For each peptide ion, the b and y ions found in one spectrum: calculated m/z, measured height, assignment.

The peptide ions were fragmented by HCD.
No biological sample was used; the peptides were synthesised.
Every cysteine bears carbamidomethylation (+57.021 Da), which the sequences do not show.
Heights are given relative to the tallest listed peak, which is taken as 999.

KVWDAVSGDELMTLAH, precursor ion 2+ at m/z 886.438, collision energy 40
156.077, 999 <y1>
227.114, 350 <y2>
228.171, 70 <b2>
340.198, 100 <y3>
414.250, 80 <b3>
441.246, 120 <y4>
529.277, 60 <b4>
572.286, 60 <y5>
600.314, 50 <b5>
685.370, 20 <y6>
699.382, 60 <b6>
786.414, 30 <b7>
814.413, 20 <y7>
958.463, 40 <b9>
986.461, 20 <y9>
1073.493, 40 <y10>
1087.505, 60 <b10>
1172.562, 20 <y11>
1200.589, 30 <b11>

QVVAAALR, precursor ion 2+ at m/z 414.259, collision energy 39
175.119, 659 <y1>
228.134, 90 <b2>
288.203, 90 <y2>
327.203, 90 <b3>
359.240, 220 <y3>
430.277, 519 <y4>
501.314, 979 <y5>
600.383, 999 <y6>
699.451, 100 <y7>

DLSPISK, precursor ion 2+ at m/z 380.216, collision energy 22
147.113, 20 <y1>
222.644, 20 <y4^2>
229.118, 320 <b2>
234.145, 110 <y2>
266.160, 30 <y5^2>
316.150, 60 <b3>
322.703, 10 <y6^2>
347.229, 30 <y3>
444.282, 310 <y4>
531.314, 999 <y5>

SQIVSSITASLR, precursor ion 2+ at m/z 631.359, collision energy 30
175.119, 60 <y1>
216.098, 160 <b2>
288.203, 20 <y2>
329.182, 180 <b3>
375.235, 50 <y3>
428.250, 80 <b4>
446.272, 80 <y4>
515.282, 20 <b5>
547.320, 270 <y5>
660.404, 130 <y6>
747.436, 270 <y7>
816.446, 30 <b8>
834.468, 999 <y8>
933.536, 430 <y9>

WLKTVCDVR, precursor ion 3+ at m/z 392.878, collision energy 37
175.119, 220 <y1>
274.187, 999 <y2>
389.214, 90 <y3>
439.232, 10 <y7^2>
549.245, 170 <y4>
648.313, 110 <y5>
749.361, 300 <y6>
877.456, 20 <y7>

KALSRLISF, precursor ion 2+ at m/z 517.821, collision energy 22
166.086, 240 <y1>
200.139, 150 <b2>
253.118, 410 <y2>
313.223, 70 <b3>
335.224, 30 <b6^2>
366.202, 30 <y3>
391.766, 609 <b7^2>
435.282, 470 <b8^2>
556.357, 40 <b5>
635.388, 30 <y5>
669.441, 70 <b6>
722.420, 180 <y6>
782.525, 280 <b7>
835.504, 579 <y7>
869.557, 50 <b8>
906.541, 999 <y8>

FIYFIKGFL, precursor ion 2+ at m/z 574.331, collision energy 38
132.102, 100 <y1>
261.160, 430 <b2>
279.170, 80 <y2>
424.223, 250 <b3>
444.255, 140 <y7^2>
464.287, 999 <y4>
577.371, 290 <y5>
724.439, 160 <y6>
869.492, 60 <b7>
887.503, 120 <y7>

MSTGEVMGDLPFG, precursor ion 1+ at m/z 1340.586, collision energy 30
223.108, 110 <y2>
320.160, 999 <y3>
433.245, 160 <y4>
506.192, 400 <b5>
605.260, 549 <b6>
736.300, 220 <b7>
793.322, 90 <b8>
908.349, 320 <b9>
1021.433, 140 <b10>

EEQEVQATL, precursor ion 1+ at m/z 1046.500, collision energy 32
132.102, 19 <y1>
233.150, 173 <y2>
259.092, 327 <b2>
387.151, 826 <b3>
432.245, 77 <y4>
516.194, 999 <b4>
615.262, 327 <b5>
743.321, 58 <b6>
814.358, 115 <b7>

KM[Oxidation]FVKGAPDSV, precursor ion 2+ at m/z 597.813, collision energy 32
118.086, 130 <y1>
205.118, 400 <y2>
276.138, 130 <b2>
320.145, 50 <y3>
389.718, 70 <b7^2>
417.198, 999 <y4>
423.206, 60 <b3>
438.244, 80 <b8^2>
488.235, 110 <y5>
495.758, 400 <b9^2>
522.274, 210 <b4>
539.273, 170 <b10^2>
545.257, 60 <y6>
673.352, 430 <y7>
707.391, 40 <b6>
772.420, 210 <y8>
778.428, 549 <b7>
919.488, 579 <y9>
990.508, 100 <b9>
1066.524, 310 <y10>
1077.540, 60 <b10>

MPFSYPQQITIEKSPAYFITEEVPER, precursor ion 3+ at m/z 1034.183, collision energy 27
175.119, 80 <y1>
229.101, 80 <b2>
376.169, 300 <b3>
401.214, 320 <y3>
463.201, 160 <b4>
500.283, 160 <y4>
626.264, 240 <b5>
629.325, 120 <y5>
725.864, 80 <y12^2>
758.368, 140 <y6>
769.380, 60 <y13^2>
825.913, 140 <b14^2>
833.428, 80 <y14^2>
851.376, 60 <b7>
859.416, 440 <y7>
897.949, 40 <y15^2>
954.491, 40 <y16^2>
972.500, 280 <y8>
979.434, 60 <b8>
991.490, 80 <b17^2>
1005.015, 120 <y17^2>
1061.557, 40 <y18^2>
1092.518, 100 <b9>
1119.568, 320 <y9>
1121.566, 60 <b19^2>
1125.586, 60 <y19^2>
1189.616, 40 <y20^2>
1193.566, 60 <b10>
1238.142, 999 <y21^2>
1282.631, 160 <y10>
1306.650, 60 <b11>
1319.674, 140 <y22^2>
1353.668, 80 <y11>
1363.190, 220 <y23^2>
1435.693, 100 <b12>
1436.724, 240 <y24^2>
1450.721, 599 <y12>
1485.250, 80 <y25^2>
1537.753, 320 <y13>
1650.820, 20 <b14>
1665.848, 60 <y14>
1794.891, 40 <y15>
1907.975, 20 <y16>

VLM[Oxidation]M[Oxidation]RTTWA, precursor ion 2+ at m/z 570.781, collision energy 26
213.160, 400 <b2>
276.134, 539 <y2>
360.195, 100 <b3>
377.182, 50 <y3>
382.693, 30 <b6^2>
433.217, 160 <b7^2>
464.704, 330 <y7^2>
521.246, 470 <y8^2>
526.257, 290 <b8^2>
634.331, 90 <y5>
663.332, 70 <b5>
764.379, 140 <b6>
781.366, 300 <y6>
865.427, 999 <b7>
928.402, 889 <y7>
1041.486, 120 <y8>
1051.506, 40 <b8>